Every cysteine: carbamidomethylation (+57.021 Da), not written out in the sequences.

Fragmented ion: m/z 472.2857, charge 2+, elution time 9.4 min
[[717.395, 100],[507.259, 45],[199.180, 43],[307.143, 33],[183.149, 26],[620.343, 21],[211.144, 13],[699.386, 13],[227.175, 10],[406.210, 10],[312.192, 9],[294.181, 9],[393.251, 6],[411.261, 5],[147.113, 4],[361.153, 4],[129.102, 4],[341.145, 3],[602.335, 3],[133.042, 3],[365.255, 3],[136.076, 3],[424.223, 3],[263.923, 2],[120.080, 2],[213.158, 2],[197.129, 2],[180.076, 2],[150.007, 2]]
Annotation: 129.102 is y1-H2O, 133.042 is imm. C(cam), 147.113 is y1, 183.149 is int. LP-CO, 199.180 is a2, 211.144 is int. LP, 227.175 is b2, 294.181 is int. PLT-H2O, 307.143 is y2, 312.192 is int. PLT, 361.153 is int. TVC, 406.210 is y3, 411.261 is int. PLTV, 507.259 is y4, 602.335 is y5-H2O, 620.343 is y5, 699.386 is y6-H2O, 717.395 is y6
Top hit: ILPLTVCK (confidence 99%)
Molecular formula: C43H78N10O11S; Calculated mass: 942.5572 Da; Matched intensity: 92%; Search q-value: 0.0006; Precursor neutral mass: 942.557 Da; Order not shown by the fragments: none

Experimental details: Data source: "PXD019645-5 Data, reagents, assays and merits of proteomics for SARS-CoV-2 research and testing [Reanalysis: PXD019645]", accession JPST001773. Proteolytic enzyme: trypsin. Spectrometer: Orbitrap Fusion Lumos.